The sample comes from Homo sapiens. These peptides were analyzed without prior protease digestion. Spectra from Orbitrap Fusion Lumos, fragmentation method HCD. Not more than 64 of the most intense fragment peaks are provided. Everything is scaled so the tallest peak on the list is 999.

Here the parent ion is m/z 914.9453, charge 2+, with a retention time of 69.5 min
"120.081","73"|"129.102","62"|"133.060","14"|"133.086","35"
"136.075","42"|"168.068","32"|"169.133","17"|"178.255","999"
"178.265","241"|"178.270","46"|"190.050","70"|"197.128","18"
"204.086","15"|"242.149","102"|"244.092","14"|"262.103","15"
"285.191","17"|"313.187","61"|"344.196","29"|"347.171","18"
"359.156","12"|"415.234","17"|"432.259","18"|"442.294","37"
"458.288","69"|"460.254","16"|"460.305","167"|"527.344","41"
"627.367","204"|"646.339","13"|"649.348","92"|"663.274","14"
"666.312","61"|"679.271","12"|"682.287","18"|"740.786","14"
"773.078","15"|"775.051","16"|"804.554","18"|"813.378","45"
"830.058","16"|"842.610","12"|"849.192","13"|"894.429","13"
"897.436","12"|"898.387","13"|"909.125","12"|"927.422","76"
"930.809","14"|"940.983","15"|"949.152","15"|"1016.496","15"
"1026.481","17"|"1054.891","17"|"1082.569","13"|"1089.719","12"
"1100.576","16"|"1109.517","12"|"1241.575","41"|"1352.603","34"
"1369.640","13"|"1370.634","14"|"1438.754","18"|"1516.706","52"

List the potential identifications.
AGLAFQNTVNFKFEEN (prob. 99%)

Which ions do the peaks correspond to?
133.060 is y1 +N, 262.103 is y2 +E, 666.312 is y5 +KFE, 813.378 is y6 +F, 927.422 is y7 +N, 1026.481 is y8 +V, 1241.575 is y10 +NT, 1369.640 is y11 +Q, 1516.706 is y12 +F, 242.149 is b3 +AGL, 313.187 is b4 +A, 460.254 is b5 +F, 646.339 is b12++, 1438.754 is b13 +F, 244.092 is y2-H2O, 1109.517 is y9-H2O, 1352.603 is y11-NH3, 285.191 is a4, 432.259 is a5, 347.171 is internal AFQ, 120.081 is imm. F, 1370.634 is y11 M+1

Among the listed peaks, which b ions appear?
b3, b4, b5, b12 and b13.

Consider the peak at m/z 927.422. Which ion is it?
m/z 927.422 is due to y7, that is, the last 7 residues (NFKFEEN), charge 1+.

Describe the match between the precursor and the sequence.
The calculated m/z comes out at 914.9469, for an error of -1.7 ppm.